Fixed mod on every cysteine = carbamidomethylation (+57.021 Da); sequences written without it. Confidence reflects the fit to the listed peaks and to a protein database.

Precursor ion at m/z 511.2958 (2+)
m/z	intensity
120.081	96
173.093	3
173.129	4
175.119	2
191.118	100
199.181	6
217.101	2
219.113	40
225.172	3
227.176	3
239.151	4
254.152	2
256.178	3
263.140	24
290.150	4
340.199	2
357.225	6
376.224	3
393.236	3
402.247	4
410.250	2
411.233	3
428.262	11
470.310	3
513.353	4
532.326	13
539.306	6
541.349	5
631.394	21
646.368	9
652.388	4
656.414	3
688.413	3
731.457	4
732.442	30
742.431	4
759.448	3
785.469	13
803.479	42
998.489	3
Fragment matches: 263.140 -> y2; 376.224 -> y3; 532.326 -> y4; 631.394 -> y5; 732.442 -> y6; 803.479 -> y7; 402.247 -> y7++; 219.113 -> b2; 290.150 -> b3; 646.368 -> b6; 759.448 -> b7; 785.469 -> y7-H2O; 393.236 -> y7-H2O++; 742.431 -> b7-NH3; 191.118 -> a2; 731.457 -> a7; 173.093 -> internal AT; 256.178 -> internal VR; 357.225 -> internal TVR; 428.262 -> internal ATVR; 470.310 -> internal TVRL; 120.081 -> F immonium
Best match: AFATVRLPF
Assignment confidence: 99%
Alternative assignments: nothing close
PTMs: none
Cleavages seen: 6 of 8
Protein match: WD repeat domain phosphoinositide-interacting protein 2 (WIPI2, Q9Y4P8)
Protein's organism: Homo sapiens
Neutral mass: 1020.577 Da

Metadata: Sample species: Homo sapiens. Fragmentation mode: HCD.